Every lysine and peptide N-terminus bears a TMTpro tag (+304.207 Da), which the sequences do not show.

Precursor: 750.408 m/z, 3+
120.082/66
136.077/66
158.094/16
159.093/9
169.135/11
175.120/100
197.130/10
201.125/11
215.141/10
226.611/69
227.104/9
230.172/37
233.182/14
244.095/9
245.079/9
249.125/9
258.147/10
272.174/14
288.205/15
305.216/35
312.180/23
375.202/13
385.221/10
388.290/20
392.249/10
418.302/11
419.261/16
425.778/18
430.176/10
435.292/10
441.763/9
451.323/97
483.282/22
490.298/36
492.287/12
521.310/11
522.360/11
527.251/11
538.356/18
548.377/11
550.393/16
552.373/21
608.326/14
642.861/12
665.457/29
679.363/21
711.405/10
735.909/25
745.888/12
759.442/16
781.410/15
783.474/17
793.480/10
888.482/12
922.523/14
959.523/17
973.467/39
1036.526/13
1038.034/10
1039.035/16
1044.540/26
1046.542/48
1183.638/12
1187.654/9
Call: MEVDRQNLAEAVTLAER, 0.90
Molecular formula: C88[13C]7H162N26[15N]2O32S; Calculated mass: 2248.1806 Da; Protein match: Golgin subfamily A member 5 (Golga5, Q9QYE6); Protein positions: 380-396; Taxon: Mus musculus; Observed mass: 2248.202 Da; Stretches of unproven order: M1-D4, R5-L8, V12-L14, A15-E16
Peaks accounted for: {"y1": 175.120, "b6-NH3": 1046.542, "intact tag": 305.216, "y13++": 735.909, "y9": 959.523, "y7": 759.442, "y1-NH3": 158.094, "b11++": 781.410, "y3": 375.202, "y8": 888.482, "b10++": 745.888}

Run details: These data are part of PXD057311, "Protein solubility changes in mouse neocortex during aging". The biological material was derived from Mus musculus. The sample was digested using trypsin. The fragmentation method was HCD, and the measurements were made on Orbitrap Exploris 480.